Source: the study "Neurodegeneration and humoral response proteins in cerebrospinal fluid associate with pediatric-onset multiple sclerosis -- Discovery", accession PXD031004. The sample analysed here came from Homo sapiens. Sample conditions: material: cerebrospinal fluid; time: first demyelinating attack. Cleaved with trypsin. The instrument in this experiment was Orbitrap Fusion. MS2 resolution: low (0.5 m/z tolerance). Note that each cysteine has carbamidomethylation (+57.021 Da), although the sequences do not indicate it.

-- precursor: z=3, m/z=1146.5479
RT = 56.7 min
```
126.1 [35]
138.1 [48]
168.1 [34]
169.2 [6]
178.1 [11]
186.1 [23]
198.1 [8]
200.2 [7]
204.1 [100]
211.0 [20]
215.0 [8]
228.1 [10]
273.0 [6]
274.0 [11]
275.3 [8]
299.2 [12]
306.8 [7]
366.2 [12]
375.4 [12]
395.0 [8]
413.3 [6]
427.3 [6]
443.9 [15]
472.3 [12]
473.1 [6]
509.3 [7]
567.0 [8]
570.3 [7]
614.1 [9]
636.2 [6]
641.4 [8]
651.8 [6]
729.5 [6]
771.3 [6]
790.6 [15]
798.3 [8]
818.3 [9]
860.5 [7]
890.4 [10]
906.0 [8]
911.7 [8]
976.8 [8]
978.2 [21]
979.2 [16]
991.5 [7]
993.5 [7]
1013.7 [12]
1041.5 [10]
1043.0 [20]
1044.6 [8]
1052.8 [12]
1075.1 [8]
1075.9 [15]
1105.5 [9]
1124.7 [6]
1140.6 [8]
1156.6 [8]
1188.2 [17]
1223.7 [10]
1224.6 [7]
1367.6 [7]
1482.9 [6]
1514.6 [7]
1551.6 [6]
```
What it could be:
- VQALNDM[Oxidation]GFAPEPAVVM[Oxidation]GHSGEDLPMVAPGNVR (55%)
- VQALNDM[Oxidation]GFAPEPAVVMGHSGEDLPM[Oxidation]VAPGNVR (35%)
Positional isomers that this scan does not fully resolve.
Protein match: Neuronal cell adhesion molecule (NRCAM, Q92823); Protein's organism: Homo sapiens; Observed mass: 3436.622 Da
Annotated peaks for the first candidate: 274.0 [y2], 138.1 [y2 2+], 818.3 [y16 2+], 991.5 [y19 2+], 1075.1 [y21 2+], 1188.2 [y23 2+], 1223.7 [y24 2+], 228.1 [b2], 299.2 [b3], 641.4 [b6], 427.3 [y4-H2O], 211.0 [b2-NH3], 509.3 [b5-NH3], 771.3 [b7-NH3], 200.2 [a2], 1140.6 [parent-H2O 3+]